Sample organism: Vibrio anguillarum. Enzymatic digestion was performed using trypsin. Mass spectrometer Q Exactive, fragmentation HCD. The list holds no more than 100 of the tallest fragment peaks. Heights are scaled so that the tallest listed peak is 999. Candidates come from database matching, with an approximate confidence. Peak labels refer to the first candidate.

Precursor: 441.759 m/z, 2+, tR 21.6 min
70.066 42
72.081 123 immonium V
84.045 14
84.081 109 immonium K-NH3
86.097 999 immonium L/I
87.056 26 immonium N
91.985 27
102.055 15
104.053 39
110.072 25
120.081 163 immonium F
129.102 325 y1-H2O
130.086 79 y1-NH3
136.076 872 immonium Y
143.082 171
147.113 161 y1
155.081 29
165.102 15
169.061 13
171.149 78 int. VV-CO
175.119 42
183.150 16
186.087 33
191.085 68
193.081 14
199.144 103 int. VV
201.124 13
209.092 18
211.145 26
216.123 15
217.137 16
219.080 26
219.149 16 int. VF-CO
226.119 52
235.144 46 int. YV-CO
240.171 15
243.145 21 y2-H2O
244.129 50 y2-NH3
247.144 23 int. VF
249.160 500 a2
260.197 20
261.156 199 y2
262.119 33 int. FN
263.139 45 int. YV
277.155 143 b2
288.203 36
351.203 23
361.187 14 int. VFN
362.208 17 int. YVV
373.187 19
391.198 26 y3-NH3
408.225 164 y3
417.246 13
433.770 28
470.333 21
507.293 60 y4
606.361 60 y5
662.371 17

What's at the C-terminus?
K (lysine).

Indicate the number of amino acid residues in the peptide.
Number of residues: 7.

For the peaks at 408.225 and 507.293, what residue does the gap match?
Delta = 99.068; match: valine (V) (residue mass 99.068).

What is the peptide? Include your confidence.
LYVVFNK
Match confidence: 99%
Competing matches: n/a

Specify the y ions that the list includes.
y1, y2, y3, y4 and y5.

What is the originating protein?
ATP synthase gamma chain (atpG, A0A191W7G4), residues 168 to 174.

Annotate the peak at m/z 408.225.
Peak at m/z 408.225, assigned y3: the last 3 residues (FNK), charge 1+.